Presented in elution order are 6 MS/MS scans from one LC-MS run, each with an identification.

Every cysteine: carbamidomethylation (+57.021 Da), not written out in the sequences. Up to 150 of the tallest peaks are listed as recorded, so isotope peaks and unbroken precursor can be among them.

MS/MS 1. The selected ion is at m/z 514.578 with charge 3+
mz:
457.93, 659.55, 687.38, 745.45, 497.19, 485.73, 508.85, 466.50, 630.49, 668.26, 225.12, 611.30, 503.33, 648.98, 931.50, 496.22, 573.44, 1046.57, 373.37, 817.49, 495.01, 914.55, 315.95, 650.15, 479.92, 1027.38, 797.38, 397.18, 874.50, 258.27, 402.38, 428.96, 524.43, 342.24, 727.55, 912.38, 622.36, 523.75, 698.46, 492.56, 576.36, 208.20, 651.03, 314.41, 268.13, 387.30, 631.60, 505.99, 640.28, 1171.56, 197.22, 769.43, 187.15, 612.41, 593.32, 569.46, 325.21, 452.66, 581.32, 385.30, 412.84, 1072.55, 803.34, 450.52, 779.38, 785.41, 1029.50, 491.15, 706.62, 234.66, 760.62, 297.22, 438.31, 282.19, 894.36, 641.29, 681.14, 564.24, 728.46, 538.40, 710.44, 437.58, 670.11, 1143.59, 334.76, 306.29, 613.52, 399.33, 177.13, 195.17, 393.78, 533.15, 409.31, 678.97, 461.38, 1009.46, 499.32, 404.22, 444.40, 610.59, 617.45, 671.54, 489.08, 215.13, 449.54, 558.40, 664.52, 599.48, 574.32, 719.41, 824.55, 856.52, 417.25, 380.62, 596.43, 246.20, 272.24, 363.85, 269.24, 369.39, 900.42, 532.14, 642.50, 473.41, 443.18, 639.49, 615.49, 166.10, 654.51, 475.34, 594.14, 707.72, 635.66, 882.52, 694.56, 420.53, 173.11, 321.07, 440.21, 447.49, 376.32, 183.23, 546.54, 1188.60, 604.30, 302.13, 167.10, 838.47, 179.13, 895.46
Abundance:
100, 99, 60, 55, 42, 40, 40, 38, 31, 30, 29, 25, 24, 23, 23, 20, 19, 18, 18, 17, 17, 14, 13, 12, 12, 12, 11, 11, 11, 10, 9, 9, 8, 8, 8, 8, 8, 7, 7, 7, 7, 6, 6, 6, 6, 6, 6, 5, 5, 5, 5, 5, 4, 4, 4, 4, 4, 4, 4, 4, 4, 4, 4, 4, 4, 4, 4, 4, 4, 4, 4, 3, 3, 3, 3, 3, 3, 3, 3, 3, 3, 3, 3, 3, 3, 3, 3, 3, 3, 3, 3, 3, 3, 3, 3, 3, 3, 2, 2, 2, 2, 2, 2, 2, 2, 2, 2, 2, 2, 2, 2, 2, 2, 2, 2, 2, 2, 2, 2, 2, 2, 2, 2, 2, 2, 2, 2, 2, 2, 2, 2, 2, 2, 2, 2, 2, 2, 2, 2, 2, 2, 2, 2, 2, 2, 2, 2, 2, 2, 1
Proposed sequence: SHGDVDGEDDLRVK - 99%
Molecular formula: C62H100N20O26
Intensity explained: 49%
Bond coverage: 12 of 13
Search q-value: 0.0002
Residues the ladder does not order: V13-K14
Labelled peaks:
m/z 659.55: y12++
m/z 745.45: y6+
m/z 485.73: y13+++
m/z 508.85: prec-H2O+++
m/z 466.50: y8++
m/z 630.49: y5+
m/z 668.26: b7+
m/z 225.12: b2+
m/z 611.30: b6+
m/z 648.98: b12++
m/z 931.50: y8+
m/z 496.22: b5+
m/z 573.44: y10++
m/z 1046.57: y9+
m/z 373.37: y6++
m/z 315.95: y5++
m/z 1027.38: b10+
m/z 797.38: b8+
m/z 397.18: b4+
m/z 874.50: y7+
m/z 258.27: y4++
m/z 402.38: y3+
m/z 428.96: y7-H2O++
m/z 912.38: b9+
m/z 523.75: y9++
m/z 631.60: y5+ iso1
m/z 385.30: y3-NH3+
m/z 282.19: b3+
m/z 246.20: y2+

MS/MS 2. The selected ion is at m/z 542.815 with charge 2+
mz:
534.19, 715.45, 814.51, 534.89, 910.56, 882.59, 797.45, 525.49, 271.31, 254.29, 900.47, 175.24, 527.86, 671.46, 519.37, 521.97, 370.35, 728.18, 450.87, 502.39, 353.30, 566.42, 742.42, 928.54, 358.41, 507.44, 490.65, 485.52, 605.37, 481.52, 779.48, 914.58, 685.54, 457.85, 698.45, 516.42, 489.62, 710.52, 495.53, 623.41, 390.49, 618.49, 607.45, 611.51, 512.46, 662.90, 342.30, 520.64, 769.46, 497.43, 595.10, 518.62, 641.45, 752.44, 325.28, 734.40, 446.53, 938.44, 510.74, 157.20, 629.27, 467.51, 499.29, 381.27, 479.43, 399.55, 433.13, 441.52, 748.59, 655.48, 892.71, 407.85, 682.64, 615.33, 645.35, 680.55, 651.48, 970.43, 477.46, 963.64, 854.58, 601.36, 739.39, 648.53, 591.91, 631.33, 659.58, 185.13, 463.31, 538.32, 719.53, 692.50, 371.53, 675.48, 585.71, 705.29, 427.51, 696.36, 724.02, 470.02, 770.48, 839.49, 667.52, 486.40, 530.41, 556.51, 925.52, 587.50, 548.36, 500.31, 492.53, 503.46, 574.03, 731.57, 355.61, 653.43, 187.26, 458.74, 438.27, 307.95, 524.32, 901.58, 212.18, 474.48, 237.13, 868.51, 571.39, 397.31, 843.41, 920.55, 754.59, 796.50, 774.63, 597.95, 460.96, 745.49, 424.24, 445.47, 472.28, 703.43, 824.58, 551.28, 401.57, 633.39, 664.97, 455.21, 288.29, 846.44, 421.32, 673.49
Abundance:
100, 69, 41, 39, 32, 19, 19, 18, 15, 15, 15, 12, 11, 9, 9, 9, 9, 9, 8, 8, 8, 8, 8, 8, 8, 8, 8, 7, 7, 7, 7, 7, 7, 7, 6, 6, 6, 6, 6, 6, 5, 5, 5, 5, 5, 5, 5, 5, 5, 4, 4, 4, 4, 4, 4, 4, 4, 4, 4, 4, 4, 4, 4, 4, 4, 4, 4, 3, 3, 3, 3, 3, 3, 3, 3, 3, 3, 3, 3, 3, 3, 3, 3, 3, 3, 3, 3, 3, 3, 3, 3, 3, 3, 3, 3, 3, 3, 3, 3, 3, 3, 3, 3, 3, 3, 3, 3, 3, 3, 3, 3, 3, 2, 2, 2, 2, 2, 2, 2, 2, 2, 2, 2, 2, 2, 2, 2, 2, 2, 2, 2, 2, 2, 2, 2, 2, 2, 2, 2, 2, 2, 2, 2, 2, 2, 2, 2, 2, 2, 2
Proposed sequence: NRVPVGSSLR - 99%
Molecular formula: C45H81N17O14
Intensity explained: 43%
Bond coverage: 7 of 9
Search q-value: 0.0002
Residues the ladder does not order: N1-R2, P4-V5
Labelled peaks:
m/z 534.19: prec-H2O++
m/z 715.45: y7+
m/z 814.51: y8+
m/z 910.56: b9+
m/z 882.59: a9+
m/z 797.45: b8+
m/z 271.31: b2+
m/z 254.29: b2-NH3+
m/z 175.24: y1+
m/z 519.37: y5+
m/z 370.35: b3+
m/z 502.39: y5-NH3+
m/z 353.30: b3-NH3+
m/z 566.42: b5+
m/z 779.48: b8-H2O+
m/z 710.52: b7+
m/z 623.41: b6+
m/z 342.30: a3+
m/z 692.50: b7-H2O+
m/z 371.53: b3+ iso1
m/z 548.36: b5-H2O+
m/z 503.46: y5-NH3+ iso1
m/z 796.50: y8-H2O+
m/z 288.29: y2+

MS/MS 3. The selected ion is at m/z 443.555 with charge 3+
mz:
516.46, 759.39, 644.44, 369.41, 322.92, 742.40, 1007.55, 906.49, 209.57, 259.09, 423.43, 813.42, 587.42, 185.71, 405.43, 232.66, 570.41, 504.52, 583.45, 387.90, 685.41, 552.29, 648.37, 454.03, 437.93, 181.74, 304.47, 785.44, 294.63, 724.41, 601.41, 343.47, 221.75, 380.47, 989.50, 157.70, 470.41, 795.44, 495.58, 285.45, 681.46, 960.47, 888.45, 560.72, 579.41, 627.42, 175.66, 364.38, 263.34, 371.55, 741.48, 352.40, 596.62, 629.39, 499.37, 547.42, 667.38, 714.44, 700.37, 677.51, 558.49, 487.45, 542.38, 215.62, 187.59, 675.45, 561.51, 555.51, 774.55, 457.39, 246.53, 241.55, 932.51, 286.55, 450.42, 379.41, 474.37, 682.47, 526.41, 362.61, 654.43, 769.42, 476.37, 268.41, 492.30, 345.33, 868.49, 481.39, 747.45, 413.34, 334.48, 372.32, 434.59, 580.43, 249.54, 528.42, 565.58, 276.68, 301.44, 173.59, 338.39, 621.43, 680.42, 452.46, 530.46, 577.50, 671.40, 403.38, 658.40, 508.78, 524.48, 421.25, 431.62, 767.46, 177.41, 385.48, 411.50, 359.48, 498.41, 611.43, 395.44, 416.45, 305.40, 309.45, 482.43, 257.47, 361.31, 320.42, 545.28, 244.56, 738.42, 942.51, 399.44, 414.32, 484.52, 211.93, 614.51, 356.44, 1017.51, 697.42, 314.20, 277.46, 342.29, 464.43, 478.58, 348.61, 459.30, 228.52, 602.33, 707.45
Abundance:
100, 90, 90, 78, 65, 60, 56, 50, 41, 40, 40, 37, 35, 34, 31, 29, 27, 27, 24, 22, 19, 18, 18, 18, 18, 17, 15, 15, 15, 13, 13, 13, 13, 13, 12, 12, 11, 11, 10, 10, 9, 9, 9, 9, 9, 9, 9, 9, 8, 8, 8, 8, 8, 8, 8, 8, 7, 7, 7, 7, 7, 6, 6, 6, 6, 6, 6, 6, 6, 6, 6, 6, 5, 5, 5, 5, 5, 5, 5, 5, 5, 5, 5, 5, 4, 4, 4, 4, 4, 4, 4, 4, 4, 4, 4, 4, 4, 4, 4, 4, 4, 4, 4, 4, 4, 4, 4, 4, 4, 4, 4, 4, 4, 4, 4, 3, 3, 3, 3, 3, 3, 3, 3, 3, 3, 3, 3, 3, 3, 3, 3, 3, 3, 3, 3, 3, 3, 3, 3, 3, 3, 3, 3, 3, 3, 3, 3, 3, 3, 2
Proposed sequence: HAITFDGAFHGR - 99%
Molecular formula: C60H85N19O16
Intensity explained: 49%
Bond coverage: 8 of 11
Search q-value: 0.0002
Residues the ladder does not order: A2-I3, H10-R12
Labelled peaks:
m/z 516.46: y4+
m/z 759.39: y7+
m/z 644.44: y6+
m/z 369.41: y3+
m/z 322.92: y6++
m/z 742.40: b7+
m/z 1007.55: y9+
m/z 906.49: y8+
m/z 423.43: b4+
m/z 813.42: b8+
m/z 587.42: y5+
m/z 570.41: b5+
m/z 504.52: y9++
m/z 685.41: b6+
m/z 454.03: y8++
m/z 437.93: prec-H2O+++
m/z 724.41: b7-H2O+
m/z 343.47: b6++
m/z 380.47: y7++
m/z 795.44: b8-H2O+
m/z 960.47: b9+
m/z 596.62: y11++

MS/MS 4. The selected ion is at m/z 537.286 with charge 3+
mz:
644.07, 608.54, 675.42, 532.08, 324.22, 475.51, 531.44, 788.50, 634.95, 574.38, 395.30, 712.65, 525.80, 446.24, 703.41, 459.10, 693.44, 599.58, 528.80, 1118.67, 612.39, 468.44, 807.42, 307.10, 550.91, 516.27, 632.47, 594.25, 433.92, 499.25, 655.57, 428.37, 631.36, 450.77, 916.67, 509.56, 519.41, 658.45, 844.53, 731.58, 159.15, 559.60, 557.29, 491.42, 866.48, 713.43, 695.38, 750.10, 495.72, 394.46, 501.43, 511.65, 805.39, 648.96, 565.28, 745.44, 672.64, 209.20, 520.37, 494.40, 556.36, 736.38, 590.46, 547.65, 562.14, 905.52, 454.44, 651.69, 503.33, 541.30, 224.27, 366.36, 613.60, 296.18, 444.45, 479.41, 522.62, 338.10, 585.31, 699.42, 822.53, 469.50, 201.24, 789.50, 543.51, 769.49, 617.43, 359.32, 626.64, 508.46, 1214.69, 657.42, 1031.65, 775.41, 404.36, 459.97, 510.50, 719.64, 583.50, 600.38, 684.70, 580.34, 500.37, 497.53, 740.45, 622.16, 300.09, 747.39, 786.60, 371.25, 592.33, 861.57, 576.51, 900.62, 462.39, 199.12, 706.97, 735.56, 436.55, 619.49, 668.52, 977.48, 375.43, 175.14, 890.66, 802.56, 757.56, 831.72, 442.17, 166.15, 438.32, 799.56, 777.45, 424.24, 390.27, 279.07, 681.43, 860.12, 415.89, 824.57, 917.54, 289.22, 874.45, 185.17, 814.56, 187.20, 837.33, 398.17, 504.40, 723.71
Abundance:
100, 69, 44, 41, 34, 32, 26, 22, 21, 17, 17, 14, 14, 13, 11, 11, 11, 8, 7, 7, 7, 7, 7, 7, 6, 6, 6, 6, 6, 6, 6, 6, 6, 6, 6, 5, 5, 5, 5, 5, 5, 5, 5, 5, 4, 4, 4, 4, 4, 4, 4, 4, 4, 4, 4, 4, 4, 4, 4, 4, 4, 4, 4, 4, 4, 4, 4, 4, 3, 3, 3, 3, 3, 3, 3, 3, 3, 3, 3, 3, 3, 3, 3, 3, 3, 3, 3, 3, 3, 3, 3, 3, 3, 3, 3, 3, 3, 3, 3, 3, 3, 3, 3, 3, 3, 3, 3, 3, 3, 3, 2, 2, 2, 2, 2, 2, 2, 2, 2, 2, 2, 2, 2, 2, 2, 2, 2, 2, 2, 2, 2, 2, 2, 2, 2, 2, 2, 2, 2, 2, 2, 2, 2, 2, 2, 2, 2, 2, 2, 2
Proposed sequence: WHAPSDKLTQSIAR - 99%
Molecular formula: C71H112N22O21
Intensity explained: 47%
Bond coverage: 12 of 13
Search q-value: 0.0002
Residues the ladder does not order: I12-A13
Labelled peaks:
m/z 644.07: y12++
m/z 608.54: y11++
m/z 675.42: y6+
m/z 324.22: b2+
m/z 475.51: y13+++
m/z 531.44: prec-H2O+++
m/z 788.50: y7+
m/z 634.95: y12-H2O++
m/z 574.38: y5+
m/z 712.65: y13++
m/z 446.24: y4+
m/z 703.41: y13-H2O++
m/z 459.10: y8++
m/z 599.58: y11-H2O++
m/z 1118.67: y10+
m/z 916.67: y8+
m/z 296.18: a2+
m/z 822.53: b7+
m/z 789.50: y7+ iso1
m/z 359.32: y3+
m/z 1031.65: y9+
m/z 175.14: y1+

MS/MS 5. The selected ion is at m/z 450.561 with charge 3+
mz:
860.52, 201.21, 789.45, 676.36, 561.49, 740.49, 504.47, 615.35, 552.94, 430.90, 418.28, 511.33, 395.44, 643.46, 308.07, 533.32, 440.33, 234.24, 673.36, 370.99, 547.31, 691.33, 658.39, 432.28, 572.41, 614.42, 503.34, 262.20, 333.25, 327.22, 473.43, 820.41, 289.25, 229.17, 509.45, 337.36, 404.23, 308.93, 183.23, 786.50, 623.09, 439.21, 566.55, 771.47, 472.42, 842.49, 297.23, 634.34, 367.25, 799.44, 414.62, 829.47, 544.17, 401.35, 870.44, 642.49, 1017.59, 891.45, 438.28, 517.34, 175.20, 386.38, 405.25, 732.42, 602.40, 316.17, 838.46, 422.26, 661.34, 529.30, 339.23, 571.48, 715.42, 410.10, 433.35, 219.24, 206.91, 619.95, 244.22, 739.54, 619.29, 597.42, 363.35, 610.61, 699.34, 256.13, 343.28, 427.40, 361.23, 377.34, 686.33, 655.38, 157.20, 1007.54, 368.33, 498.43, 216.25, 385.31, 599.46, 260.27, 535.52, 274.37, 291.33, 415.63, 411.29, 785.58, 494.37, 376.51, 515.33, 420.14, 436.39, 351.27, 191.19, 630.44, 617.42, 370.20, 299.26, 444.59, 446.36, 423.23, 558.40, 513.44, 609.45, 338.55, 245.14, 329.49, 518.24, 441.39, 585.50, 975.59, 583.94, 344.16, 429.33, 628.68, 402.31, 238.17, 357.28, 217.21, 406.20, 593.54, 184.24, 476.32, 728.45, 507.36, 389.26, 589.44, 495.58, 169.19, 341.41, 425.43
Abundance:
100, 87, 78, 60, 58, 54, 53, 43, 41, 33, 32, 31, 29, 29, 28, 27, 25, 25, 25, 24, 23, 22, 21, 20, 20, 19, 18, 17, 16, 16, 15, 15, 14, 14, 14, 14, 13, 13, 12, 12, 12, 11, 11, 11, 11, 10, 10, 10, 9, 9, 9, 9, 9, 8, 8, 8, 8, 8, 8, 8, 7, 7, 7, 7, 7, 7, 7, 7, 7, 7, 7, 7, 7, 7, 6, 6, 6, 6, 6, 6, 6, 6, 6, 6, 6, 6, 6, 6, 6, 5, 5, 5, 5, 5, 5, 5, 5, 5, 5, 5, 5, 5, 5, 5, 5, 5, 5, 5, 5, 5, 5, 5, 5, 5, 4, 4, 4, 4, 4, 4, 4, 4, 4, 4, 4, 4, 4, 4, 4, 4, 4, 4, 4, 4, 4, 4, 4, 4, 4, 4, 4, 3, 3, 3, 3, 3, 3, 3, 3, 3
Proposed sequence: DLNFALEDREK - 99%
Molecular formula: C58H92N16O21
Intensity explained: 33%
Bond coverage: 7 of 10
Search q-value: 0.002
Residues the ladder does not order: D1-L2, R9-K11
Labelled peaks:
m/z 860.52: y7+
m/z 201.21: a2+
m/z 789.45: y6+
m/z 676.36: y5+
m/z 561.49: y9++
m/z 504.47: y8++
m/z 430.90: y7++
m/z 395.44: y6++
m/z 547.31: y4+
m/z 658.39: y5-H2O+
m/z 432.28: y3+
m/z 229.17: b2+
m/z 771.47: y6-H2O+
m/z 842.49: y7-H2O+
m/z 433.35: y3+ iso1
m/z 343.28: b3+
m/z 1007.54: y8+

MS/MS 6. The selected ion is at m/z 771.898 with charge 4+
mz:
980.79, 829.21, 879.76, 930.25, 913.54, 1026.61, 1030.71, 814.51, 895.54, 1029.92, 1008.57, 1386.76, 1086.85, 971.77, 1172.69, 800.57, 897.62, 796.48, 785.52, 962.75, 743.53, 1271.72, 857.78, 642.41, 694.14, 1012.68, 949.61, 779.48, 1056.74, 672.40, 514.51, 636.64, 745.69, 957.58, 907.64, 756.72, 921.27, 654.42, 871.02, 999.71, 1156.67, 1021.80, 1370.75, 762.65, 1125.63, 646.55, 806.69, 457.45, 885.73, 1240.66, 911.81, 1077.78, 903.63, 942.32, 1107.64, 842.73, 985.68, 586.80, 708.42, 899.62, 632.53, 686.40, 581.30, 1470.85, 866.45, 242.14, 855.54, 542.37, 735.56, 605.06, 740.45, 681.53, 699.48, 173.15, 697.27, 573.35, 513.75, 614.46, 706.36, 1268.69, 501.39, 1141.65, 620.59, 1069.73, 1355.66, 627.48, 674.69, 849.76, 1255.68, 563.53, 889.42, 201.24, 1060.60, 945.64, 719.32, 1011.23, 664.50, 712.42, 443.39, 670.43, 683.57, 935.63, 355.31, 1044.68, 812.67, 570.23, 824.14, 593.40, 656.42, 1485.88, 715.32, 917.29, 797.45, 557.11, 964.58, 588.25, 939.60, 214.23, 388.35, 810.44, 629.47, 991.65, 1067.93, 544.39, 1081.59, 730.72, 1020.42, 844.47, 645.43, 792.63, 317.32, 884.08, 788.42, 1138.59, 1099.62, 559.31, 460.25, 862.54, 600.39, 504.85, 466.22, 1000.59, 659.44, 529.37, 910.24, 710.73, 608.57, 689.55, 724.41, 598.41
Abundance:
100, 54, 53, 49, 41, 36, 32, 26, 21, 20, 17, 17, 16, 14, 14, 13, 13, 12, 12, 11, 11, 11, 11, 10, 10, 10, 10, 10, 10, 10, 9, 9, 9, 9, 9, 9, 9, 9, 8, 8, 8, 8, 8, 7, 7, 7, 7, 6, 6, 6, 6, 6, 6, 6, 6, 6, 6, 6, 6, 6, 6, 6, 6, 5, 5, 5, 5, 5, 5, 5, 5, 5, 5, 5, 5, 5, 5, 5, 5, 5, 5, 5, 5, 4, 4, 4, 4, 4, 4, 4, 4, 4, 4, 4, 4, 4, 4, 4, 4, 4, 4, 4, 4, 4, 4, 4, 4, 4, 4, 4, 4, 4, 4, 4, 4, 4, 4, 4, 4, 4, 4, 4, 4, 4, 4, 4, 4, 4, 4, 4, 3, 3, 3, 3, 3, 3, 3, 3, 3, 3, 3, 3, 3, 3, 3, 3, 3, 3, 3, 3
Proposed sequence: QLLQDTDVLVTTTGNVDVCDKHMLAAVK - 99%
Molecular formula: C131H222N36O45S2
Intensity explained: 51%
Bond coverage: 19 of 27
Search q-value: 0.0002
Residues the ladder does not order: Q1-L3, Q4-D5, G14-V16, K21-H22, A26-K28
Labelled peaks:
m/z 980.79: y18++
m/z 829.21: y15++
m/z 879.76: y16++
m/z 930.25: y17++
m/z 913.54: b8+
m/z 1026.61: b9+
m/z 814.51: b7+
m/z 895.54: b8-H2O+
m/z 1029.92: y19++
m/z 1008.57: b9-H2O+
m/z 1386.76: y12+
m/z 1086.85: y20++
m/z 971.77: y18-H2O++
m/z 1172.69: y10+
m/z 800.57: y14++ or b15++
m/z 897.62: y8+
m/z 796.48: b7-H2O+ or y22+++
m/z 743.53: b14++ or y13++
m/z 1271.72: y11+
m/z 694.14: y12++
m/z 1012.68: y9+
m/z 636.64: y11++
m/z 907.64: b17++
m/z 921.27: y17-H2O++
m/z 654.42: y18+++
m/z 1125.63: b10+
m/z 1107.64: b10-H2O+
m/z 632.53: y6+
m/z 699.48: b6+
m/z 501.39: y5+
m/z 355.31: b3+
m/z 214.23: a2+
m/z 388.35: y4+
m/z 317.32: y3+
m/z 598.41: b5+

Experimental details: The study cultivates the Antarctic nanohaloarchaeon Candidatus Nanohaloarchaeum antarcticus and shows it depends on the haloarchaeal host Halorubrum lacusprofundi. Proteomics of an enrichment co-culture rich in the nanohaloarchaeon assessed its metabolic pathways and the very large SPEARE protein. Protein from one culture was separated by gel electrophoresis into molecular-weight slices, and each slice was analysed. Recorded for this sample: run type: fraction series; organism: Candidatus Nanohaloarchaeum antarcticus with Halorubrum lacusprofundi (enrichment co-culture); material: cells (whole cell protein extract); extract: SDS-PAGE gel slice, in-gel trypsin digest; fraction: gel slice 52-95 kDa. Digestion enzyme: trypsin. The instrument was Orbitrap Fusion Lumos. Low-resolution MS/MS; allow 0.5 m/z on fragment masses.